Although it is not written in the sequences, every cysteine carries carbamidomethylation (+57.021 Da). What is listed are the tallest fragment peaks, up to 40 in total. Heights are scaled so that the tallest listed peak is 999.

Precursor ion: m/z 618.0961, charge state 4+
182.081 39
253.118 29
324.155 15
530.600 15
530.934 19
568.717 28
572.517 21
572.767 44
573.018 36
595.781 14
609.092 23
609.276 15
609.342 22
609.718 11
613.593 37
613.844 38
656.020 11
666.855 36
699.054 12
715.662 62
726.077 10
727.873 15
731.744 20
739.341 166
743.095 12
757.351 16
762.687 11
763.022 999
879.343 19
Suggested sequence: IYVKGKVVQPKQPDHTESRLF [tentative]
Neutral mass: 2468.355 Da
Peaks accounted for:
613.59  parent-H2O^4
613.84  parent-NH3^4
656.02  y17^3
727.87  y12^2
731.74  y19^3

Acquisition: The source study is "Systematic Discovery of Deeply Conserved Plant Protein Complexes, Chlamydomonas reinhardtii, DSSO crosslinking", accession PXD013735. The sample originates from Chlamydomonas reinhardtii. Conditions of this sample: run type: fraction series; strain: UTEX 90; material: whole-cell native extract; treatment: DSSO crosslinking (0.5 mM, 1 hour); extract: size exclusion chromatography fraction of native extract; fraction: SEC fraction 15. Digestion enzyme: chymotrypsin. Fragmentation: CID; instrument: Orbitrap Fusion Lumos.